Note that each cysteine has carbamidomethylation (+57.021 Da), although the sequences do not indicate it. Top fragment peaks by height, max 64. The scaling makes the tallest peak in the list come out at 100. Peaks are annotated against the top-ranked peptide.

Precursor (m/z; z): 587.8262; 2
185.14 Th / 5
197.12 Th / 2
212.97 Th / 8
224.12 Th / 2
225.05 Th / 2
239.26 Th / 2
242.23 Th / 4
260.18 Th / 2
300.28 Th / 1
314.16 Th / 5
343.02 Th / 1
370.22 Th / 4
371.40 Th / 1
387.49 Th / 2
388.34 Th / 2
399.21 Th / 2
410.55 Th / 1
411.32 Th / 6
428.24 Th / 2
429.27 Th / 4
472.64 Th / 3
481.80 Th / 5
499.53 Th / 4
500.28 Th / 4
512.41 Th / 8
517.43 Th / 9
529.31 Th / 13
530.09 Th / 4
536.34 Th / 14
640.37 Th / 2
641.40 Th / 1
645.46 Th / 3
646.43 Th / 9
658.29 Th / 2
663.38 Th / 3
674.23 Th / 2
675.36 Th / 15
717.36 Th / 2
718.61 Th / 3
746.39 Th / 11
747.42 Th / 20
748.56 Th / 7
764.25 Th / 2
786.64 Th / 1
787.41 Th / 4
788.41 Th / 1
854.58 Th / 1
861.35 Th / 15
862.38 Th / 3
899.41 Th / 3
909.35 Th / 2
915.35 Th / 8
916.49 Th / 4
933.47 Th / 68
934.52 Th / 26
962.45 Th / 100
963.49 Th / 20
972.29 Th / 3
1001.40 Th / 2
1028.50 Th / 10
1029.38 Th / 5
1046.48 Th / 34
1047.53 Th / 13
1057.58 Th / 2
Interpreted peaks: 260.18 -> y2 +IK | 388.34 -> y3 +Q | 517.43 -> y4 +E | 646.43 -> y5 +E | 747.42 -> y6 +T | 933.47 -> y7 +W | 1046.48 -> y8 +I | 428.24 -> b3 +KIW | 529.31 -> b4 +T | 787.41 -> b6 +EE | 915.35 -> b7 +Q | 1028.50 -> b8 +I | 370.22 -> y3-H2O | 500.28 -> y4-NH3 | 224.12 -> b2-H2O | 411.32 -> b3-NH3 | 512.41 -> b4-NH3 | 640.37 -> b5-H2O | 371.40 -> y3-H2O 13C | 748.56 -> y6 13C | 788.41 -> b6 13C | 934.52 -> y7 13C | 1029.38 -> b8 13C | 1047.53 -> y8 13C
Proposed peptides:
* KIWTEEQIK (99%)
Modifications: none | Mass error: -1.3 ppm | Intensity explained: 50% | Cleavages seen: 8 of 8 | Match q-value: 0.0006 | Source protein: Replication initiation factor RepA (repA, Q84BM6) | Neutral mass: 1173.638 Da | Order not fixed by the main ion series: none

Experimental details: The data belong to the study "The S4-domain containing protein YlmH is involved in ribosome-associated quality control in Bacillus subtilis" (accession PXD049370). Organism: Bacillus subtilis subsp. subtilis str. 168. The sample: strain: 168; material: cells; medium: LB; extract: anti-FLAG affinity pull-down, in-gel tryptic digest. The digest was prepared with trypsin. Mass spectrometer used: Q Exactive Plus. Fragment m/z values are accurate only to about 0.5.